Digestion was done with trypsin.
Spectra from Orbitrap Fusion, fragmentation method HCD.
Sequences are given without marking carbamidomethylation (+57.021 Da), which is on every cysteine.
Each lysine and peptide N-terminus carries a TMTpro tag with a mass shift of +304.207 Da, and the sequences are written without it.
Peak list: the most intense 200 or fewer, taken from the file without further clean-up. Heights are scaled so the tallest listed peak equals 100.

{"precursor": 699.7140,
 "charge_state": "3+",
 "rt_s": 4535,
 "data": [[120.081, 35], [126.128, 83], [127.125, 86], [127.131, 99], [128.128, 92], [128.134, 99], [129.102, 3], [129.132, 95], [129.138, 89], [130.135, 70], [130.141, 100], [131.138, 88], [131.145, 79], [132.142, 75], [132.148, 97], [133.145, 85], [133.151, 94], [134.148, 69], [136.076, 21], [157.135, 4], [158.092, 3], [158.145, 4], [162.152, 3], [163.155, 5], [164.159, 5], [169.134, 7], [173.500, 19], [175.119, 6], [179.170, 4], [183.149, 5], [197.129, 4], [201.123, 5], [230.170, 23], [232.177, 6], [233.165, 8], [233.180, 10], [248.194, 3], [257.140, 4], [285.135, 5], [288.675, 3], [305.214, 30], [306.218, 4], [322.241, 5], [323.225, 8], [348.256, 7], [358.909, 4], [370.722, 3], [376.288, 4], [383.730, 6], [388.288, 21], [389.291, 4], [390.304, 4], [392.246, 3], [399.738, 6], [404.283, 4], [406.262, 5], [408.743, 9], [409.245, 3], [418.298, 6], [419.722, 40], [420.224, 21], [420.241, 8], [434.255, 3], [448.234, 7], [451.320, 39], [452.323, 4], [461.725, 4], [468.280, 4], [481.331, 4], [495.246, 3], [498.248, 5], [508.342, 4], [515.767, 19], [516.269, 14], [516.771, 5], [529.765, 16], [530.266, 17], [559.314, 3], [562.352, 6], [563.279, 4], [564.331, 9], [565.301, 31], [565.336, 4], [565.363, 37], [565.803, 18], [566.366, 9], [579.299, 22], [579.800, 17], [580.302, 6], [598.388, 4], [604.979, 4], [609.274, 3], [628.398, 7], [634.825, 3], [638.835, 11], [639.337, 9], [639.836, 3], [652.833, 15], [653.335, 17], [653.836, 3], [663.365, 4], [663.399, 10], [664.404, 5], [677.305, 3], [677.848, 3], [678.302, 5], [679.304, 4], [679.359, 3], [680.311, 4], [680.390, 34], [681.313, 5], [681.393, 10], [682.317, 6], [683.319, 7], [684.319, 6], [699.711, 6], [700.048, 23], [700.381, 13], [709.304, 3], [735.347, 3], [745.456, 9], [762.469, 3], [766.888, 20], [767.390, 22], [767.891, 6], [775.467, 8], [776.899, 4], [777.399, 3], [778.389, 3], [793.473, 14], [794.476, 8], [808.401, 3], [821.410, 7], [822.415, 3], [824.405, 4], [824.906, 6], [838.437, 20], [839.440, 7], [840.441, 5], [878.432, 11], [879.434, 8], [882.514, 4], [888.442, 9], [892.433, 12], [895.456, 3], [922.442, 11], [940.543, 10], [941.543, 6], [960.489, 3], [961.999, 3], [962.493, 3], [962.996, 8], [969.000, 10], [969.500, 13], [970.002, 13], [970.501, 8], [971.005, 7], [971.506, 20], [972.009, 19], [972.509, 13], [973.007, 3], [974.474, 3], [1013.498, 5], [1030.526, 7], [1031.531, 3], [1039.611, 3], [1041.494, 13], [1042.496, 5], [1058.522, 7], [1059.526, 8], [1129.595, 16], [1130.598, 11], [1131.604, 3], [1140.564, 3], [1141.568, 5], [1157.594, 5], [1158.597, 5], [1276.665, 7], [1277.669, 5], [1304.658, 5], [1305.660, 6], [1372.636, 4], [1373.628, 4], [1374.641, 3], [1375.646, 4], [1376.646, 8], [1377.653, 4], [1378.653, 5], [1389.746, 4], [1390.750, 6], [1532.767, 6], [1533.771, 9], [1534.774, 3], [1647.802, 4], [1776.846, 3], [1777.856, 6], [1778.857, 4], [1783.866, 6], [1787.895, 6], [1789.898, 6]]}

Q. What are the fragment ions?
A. 130.14 = reporter; 127.13 = reporter; 128.13 = reporter; 132.15 = reporter; 129.13 = reporter; 133.15 = reporter; 128.13 = reporter; 129.14 = reporter; 131.14 = reporter; 127.13 = reporter; 133.15 = reporter; 126.13 = reporter; 131.15 = reporter; 132.14 = reporter; 130.14 = reporter; 134.15 = reporter; 419.72 = b4++; 451.32 = y1+; 565.36 = y2+; 120.08 = immonium F; 680.39 = y3+; 305.21 = whole tag; 767.39 = b10++ isotope; 579.30 = b7++; 136.08 = immonium Y; 420.22 = b4++ isotope; 766.89 = b10++; 838.44 = b4+; 530.27 = b6++ isotope; 653.34 = b8++ isotope; 579.80 = b7++ isotope; 529.77 = b6++; 1129.60 = a7+; 652.83 = b8++; 793.47 = y4+; 1041.49 = b6-NH3+; 1130.60 = a7+ isotope; 878.43 = b5-NH3+; 940.54 = y5+; 681.39 = y3+ isotope; 1533.77 = b10+ isotope; 566.37 = y2+ isotope; 775.47 = y4-H2O+; 879.43 = b5-NH3+ isotope; 420.24 = b1+; 794.48 = y4+ isotope; 1059.53 = b6+ isotope; 1030.53 = a6+; 448.23 = b5++; 1058.52 = b6+; 1276.67 = a8+; 821.41 = b4-NH3+; 839.44 = b4+ isotope; 580.30 = b7++ 2nd isotope; 699.71 = precursor+++; 1305.66 = b8+ isotope; 941.54 = y5+ isotope; 767.89 = b10++ 2nd isotope; 1532.77 = b10+; 1304.66 = b8+; 1157.59 = b7+; 840.44 = b4+ 2nd isotope; 1277.67 = a8+ isotope; 1042.50 = b6-NH3+ isotope; 1158.60 = b7+ isotope; 452.32 = y1+ isotope; 663.37 = y3-NH3+; 306.22 = whole tag isotope; 1031.53 = a6+ isotope; 1131.60 = a7+ 2nd isotope; 653.84 = b8++ 2nd isotope; 1140.56 = b7-NH3+; 895.46 = b5+; 288.68 = b2++; 822.42 = b4-NH3+ isotope; 559.31 = b2-NH3+; 1039.61 = y6+; 392.25 = a1+; 1534.77 = b10+ 2nd isotope

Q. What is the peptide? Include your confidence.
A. DRFDGYVFLDNK
Estimated confidence: firm

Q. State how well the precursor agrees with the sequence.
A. The computed m/z is 699.7135; the error is therefore +0.7 ppm.

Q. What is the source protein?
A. UPF3B, regulator of nonsense mediated mRNA decay (Upf3b, A0A0U1RRP3), residues 112 to 123.

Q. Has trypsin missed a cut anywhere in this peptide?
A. The peptide has 1, after R2.